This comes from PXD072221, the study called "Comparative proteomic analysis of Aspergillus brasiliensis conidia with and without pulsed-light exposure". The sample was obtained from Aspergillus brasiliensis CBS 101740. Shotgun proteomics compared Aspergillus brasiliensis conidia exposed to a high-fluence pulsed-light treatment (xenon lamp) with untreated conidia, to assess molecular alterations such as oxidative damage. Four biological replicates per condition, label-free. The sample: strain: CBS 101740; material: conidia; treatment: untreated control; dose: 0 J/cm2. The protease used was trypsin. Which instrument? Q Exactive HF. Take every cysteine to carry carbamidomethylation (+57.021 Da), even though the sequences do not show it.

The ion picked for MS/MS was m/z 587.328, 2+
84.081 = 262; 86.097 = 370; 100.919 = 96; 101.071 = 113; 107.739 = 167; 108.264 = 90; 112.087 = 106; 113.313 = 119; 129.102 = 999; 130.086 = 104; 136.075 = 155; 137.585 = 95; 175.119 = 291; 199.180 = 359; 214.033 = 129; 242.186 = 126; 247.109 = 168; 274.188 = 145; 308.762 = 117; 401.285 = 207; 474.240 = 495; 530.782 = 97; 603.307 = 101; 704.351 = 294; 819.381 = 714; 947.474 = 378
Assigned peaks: 175.12 = y1 +R | 274.19 = y2 +V | 603.31 = y5 +EAE | 704.35 = y6 +T | 819.38 = y7 +D | 947.47 = y8 +K | 474.24 = y8++ | 530.78 = y9++ +L | 199.18 = a2 | 242.19 = int LK | 84.08 = imm(K-NH3) | 86.10 = imm(L/I) | 112.09 = imm(R-NH3)
Hits: {"LLKDTEAEVR": "high"}
PTMs: none | Molecular formula: C50H88N14O18 | Share of listed intensity explained: 59% | Bonds covered: 7 of 9 | Protein: Phosphatase PP2A regulatory subunit A/Splicing factor 3B subunit 1-like HEAT repeat domain-containing protein (ASPBRDRAFT_31397, A0A1L9UFR0) | Protein positions: 292-301 | Observed mass: 1172.641 Da